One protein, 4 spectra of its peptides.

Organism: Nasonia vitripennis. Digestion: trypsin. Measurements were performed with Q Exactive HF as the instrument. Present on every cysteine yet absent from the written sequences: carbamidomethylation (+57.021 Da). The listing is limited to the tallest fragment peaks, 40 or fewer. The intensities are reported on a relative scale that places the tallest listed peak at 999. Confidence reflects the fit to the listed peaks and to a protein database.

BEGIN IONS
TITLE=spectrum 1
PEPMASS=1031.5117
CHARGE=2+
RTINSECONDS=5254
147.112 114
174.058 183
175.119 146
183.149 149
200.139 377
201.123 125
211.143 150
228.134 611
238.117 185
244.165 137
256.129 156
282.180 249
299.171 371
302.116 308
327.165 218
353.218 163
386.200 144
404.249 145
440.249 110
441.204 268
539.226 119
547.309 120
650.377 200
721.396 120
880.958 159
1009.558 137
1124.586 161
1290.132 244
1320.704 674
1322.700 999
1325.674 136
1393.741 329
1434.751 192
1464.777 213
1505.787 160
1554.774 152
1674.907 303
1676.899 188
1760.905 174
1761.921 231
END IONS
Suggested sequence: (ac)-MQPSAANPVDYSLVESLAK
Assignment confidence: 99%
Peak identities: y1 147.112, b1 174.058, y2-18 200.139, y2-17 201.123, int(PSA-18) 238.117, int(PSA) 256.129, b2 302.116, int(PSAA) 327.165, b5-18 539.226, y5 547.309, y17^2 880.958, y9 1009.558, y10 1124.586, y12 1320.704, y13 1434.751, y14 1505.787, y17 1760.905, y17+i 1761.921

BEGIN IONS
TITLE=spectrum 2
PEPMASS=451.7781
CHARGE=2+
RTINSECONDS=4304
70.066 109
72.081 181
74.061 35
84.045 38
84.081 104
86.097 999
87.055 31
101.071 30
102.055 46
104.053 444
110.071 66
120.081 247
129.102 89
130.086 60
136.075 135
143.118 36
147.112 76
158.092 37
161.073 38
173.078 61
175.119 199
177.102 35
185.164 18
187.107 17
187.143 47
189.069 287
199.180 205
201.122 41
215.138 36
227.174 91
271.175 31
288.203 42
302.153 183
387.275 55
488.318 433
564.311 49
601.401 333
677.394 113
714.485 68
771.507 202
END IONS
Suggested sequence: MGLLTVLR
Assignment confidence: 99%
Peak identities: Imm-V 72.081, Imm-T 74.061, Imm-L/I 86.097, Imm-M 104.053, y1-17 158.092, a2 161.073, y1 175.119, int(LT-28) 187.143, b2 189.069, int(LL-28) 199.180, int(TV) 201.122, int(LT) 215.138, int(LL) 227.174, y2-17 271.175, y2 288.203, b3 302.153, y3 387.275, y4 488.318, y5 601.401, y6 714.485, y7 771.507

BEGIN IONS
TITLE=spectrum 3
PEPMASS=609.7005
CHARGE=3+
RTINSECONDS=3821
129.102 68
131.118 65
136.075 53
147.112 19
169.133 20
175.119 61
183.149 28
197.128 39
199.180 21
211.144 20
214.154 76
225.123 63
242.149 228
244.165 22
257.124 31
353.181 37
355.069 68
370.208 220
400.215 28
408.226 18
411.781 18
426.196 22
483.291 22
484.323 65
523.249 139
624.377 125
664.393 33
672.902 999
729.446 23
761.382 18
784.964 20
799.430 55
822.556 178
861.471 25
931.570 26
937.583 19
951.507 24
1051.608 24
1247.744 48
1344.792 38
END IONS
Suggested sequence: IQQIPPVNDPLKPLVR
Assignment confidence: 99%
Peak identities: int(PV-28) 169.133, y1 175.119, int(IP-28) 183.149, int(PV) 197.128, int(IP) 211.144, a2 214.154, b2-17 225.123, b2 242.149, int(QQ) 257.124, b3-17 353.181, b3 370.208, int(PPVN) 408.226, y7^2 411.781, int(PVND) 426.196, b4 483.291, y4 484.323, int(PPVND) 523.249, y11^2 624.377, y12-17^2 664.393, y12^2 672.902, y13^2 729.446, y14-17^2 784.964, y7 822.556, y8 937.583, y11 1247.744, y12 1344.792

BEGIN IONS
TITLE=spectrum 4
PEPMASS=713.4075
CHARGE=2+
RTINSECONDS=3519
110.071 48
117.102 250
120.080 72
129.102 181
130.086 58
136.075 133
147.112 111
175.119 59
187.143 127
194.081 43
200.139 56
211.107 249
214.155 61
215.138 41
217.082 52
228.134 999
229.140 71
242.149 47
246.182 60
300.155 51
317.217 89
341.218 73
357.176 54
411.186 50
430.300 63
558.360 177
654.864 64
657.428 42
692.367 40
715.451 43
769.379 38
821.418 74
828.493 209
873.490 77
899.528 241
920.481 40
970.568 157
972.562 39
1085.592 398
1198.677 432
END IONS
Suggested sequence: VQIDAANGVGALAVK
Assignment confidence: 99%
Peak identities: y1-18 129.102, y1-17 130.086, y1 147.112, a2 200.139, b2-17 211.107, int(QI-28) 214.155, b2 228.134, int(QI) 242.149, y2 246.182, int(IDA) 300.155, y3 317.217, b3 341.218, int(QID) 357.176, y4 430.300, y6 558.360, y14-18^2 654.864, y7 657.428, b8 769.379, y9 828.493, y10 899.528, y11 970.568, y12 1085.592, y13 1198.677

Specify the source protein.
Phosphoacetylglucosamine mutase (100117559, A0A7M7IQB0).

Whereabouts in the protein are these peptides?
MQPSAANPVDYSLVESLAK (1-19), MGLLTVLR (51-58), VQIDAANGVGALAVK (217-231), IQQIPPVNDPLKPLVR (264-279).

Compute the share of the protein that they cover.
58 of 551 residues (11%).